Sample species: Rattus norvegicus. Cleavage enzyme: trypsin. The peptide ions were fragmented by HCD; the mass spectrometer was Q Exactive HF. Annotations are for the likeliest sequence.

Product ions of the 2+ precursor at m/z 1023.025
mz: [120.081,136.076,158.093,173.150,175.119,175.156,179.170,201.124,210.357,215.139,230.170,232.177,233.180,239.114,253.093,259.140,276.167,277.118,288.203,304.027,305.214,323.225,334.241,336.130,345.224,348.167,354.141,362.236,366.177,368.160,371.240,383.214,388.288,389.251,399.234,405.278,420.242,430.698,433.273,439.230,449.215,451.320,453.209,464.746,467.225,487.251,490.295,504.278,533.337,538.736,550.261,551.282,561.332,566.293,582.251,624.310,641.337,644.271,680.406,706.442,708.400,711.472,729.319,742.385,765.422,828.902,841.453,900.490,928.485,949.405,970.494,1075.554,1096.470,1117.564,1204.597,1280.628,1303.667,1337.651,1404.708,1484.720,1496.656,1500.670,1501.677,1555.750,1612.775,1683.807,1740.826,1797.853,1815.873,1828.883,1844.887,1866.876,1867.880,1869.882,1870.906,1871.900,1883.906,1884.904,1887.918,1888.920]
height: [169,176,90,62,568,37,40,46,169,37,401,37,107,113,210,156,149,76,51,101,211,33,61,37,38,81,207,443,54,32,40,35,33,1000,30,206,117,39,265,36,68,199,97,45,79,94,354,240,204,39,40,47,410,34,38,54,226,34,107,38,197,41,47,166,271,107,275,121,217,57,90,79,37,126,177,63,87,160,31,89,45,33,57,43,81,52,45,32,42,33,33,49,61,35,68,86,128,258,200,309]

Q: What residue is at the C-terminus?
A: The residue is arginine (R).

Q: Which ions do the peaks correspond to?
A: imm. F 120.08; imm. Y 136.08; y1-NH3 158.09; y1 175.12; int(VT) 201.12; int(IT) 215.14; int(TH) 239.11; int(HD) 253.09; y2-NH3 259.14; y2 276.17; int(FE) 277.12; whole tag 305.21; a1 334.24; int(THD-H2O) 336.13; int(THD) 354.14; b1 362.24; int(HDI) 366.18; int(FGY) 368.16; y3-H2O 371.24; y3 389.25; a2 405.28; b2 433.27; int(VTHD) 453.21; int(EVTH) 467.23; y4-NH3 487.25; b3 490.30; y4 504.28; a4 533.34; b4 561.33; y5-NH3 624.31; y5 641.34; a5 680.41; b5 708.40; y6 742.39; b6 765.42; b13++ 828.90; y7 841.45; a7 900.49; b7 928.49; y8 970.49; b8 1075.55; y9 1117.56; b9 1204.60; y10 1280.63; b10 1303.67; y11 1337.65; b11 1404.71; y12 1484.72; y13 1555.75; y14 1612.78; y15 1683.81

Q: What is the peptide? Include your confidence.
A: [TMTpro]-GAGAFGYFEVTHDITR
Estimated confidence: very high